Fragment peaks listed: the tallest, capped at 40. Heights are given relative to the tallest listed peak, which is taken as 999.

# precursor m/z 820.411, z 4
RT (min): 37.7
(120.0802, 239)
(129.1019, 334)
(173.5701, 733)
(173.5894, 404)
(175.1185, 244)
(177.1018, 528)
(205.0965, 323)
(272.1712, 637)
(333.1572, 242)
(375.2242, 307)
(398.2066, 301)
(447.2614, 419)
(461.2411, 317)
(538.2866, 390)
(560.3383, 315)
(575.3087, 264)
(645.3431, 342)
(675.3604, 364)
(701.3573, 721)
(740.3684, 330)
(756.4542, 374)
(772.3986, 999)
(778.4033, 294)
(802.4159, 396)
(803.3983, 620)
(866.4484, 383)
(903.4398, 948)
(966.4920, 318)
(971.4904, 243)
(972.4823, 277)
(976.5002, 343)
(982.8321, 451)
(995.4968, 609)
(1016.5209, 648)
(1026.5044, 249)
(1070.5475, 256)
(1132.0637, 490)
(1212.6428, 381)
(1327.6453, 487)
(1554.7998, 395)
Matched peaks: 120.0802: imm(F); 129.1019: y1-H2O; 177.1018: a2; 205.0965: b2; 333.1572: b3; 398.2066: internal PTAQ; 701.3573: y6; 772.3986: y7; 803.3983: y23^3; 903.4398: y8; 976.5002: y19^2; 982.8321: y28^3; 1016.5209: y9; 1070.5475: b10; 1132.0637: b22^2; 1212.6428: y11; 1327.6453: b12; 1554.7998: y15
Best candidate: GFQPSRPTAQQEPDGKPASSPVIMASQTTHK
Chance of being right: 90%
Also possible: none close
Formula: C140H224N42O47S
Precursor neutral mass: 3277.615 Da
Order not fixed by the main ion series: G1-F2, P4-T8, A9-Q10, Q11-E12, P13-K16, P17-S20, P21-V22, S26-K31

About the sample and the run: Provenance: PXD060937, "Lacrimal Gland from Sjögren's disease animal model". The sample originates from Mus musculus. Sample details: material: lacrimal gland; strain: NOR/LtJ (NOD-derived); health: Sjögren's disease model (dry eye); time: 38 weeks of age; extract: urea lysate, S-Trap tryptic digest. Proteins were digested with trypsin. Acquisition: HCD on Orbitrap Fusion ETD.